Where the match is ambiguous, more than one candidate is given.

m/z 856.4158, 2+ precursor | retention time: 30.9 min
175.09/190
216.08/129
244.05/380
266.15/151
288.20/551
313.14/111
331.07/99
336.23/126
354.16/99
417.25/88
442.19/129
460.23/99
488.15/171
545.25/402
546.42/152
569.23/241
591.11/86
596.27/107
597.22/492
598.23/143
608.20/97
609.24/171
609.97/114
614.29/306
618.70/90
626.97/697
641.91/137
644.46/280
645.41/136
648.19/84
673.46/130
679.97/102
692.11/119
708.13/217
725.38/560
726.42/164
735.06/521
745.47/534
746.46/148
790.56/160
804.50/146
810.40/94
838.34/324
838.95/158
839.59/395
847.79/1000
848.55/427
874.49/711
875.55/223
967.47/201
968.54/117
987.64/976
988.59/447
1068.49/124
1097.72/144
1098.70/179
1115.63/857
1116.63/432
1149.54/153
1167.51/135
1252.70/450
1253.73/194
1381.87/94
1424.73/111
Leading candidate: NESEHQLETVGAELR (very high, 99%)
Mods: none; Error: -0.1 ppm; Explained intensity: 78%; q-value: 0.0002; From protein: Ketol-acid reductoisomerase (NADP(+)) (ilvC, B8I1T8); Location: 309-323; Protein's organism: Ruminiclostridium cellulolyticum
What each peak is: y1 175.09; a2 216.08; b2 244.05; y2 288.20; b3-H2O 313.14; b3 331.07; y3 417.25; b4-H2O 442.19; b4 460.23; y5 545.25; y5 iso1 546.42; a5 569.23; b5 597.22; b5 iso1 598.23; y11++ 626.97; y6 644.46; y6 iso1 645.41; b6 725.38; b6 iso1 726.42; y13++ 735.06; y7 745.47; y7 iso1 746.46; y14-H2O++ 790.56; a7 810.40; b7 838.34; p-H2O++ 847.79; y8 874.49; y8 iso1 875.55; b8 967.47; b8 iso1 968.54; y9 987.64; y9 iso1 988.59; b9 1068.49; y10 1115.63; y10 iso1 1116.63; b10-H2O 1149.54; b10 1167.51; y11 1252.70; y11 iso1 1253.73; y12 1381.87; b13 1424.73

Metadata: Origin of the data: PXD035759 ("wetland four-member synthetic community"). Sample conditions: organism: Ruminiclostridium cellulolyticum + Desulfovibrio vulgaris + Methanospirillum hungatei + Methanosaeta concilii; strain: H10 + Hildenborough + JF-1 + GP6; material: cells (quad-culture cell pellet); medium: modified VM medium with 10 g/L cellulose. Enzyme used for proteolysis: trypsin. Setup: LTQ Orbitrap Elite, HCD. Expect fragment mass errors of up to 0.5 m/z.